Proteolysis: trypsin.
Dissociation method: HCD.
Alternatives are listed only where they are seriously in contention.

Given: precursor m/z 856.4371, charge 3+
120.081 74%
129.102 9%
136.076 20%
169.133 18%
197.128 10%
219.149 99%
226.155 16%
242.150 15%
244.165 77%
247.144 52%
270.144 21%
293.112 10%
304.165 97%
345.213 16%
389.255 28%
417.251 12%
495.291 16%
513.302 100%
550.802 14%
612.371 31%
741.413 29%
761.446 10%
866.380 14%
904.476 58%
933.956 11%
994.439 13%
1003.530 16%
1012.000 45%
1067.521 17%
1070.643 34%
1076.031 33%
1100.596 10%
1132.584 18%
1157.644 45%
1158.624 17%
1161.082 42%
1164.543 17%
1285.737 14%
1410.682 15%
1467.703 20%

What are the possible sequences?
VFGLQGVSRGMYDGPVYEVPATPK (99%)

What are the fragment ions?
120.081 (F immonium); 129.102 (y1-18); 136.076 (Y immonium); 169.133 (int(PV-28)); 197.128 (int(PV)); 219.149 (a2); 226.155 (y2-18); 242.150 (int(LQ)); 244.165 (y2); 247.144 (b2); 270.144 (int(PAT)); 293.112 (int(YE)); 304.165 (b3); 345.213 (y3); 389.255 (a4); 417.251 (b4); 495.291 (y5-18); 513.302 (y5); 550.802 (y10^2+); 612.371 (y6); 741.413 (y7); 904.476 (y8); 933.956 (y17^2+); 1012.000 (y19^2+); 1067.521 (b20-18^2+); 1076.031 (y20^2+); 1100.596 (y10); 1132.584 (b11); 1161.082 (y22^2+); 1410.682 (b13); 1467.703 (b14)

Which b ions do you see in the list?
b2, b3, b4, b11, b13 and b14.

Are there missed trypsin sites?
It contains 1, located after R9.

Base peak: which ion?
You are looking at y5 at m/z 513.302, which corresponds to the last 5 residues (PATPK), charge 1+.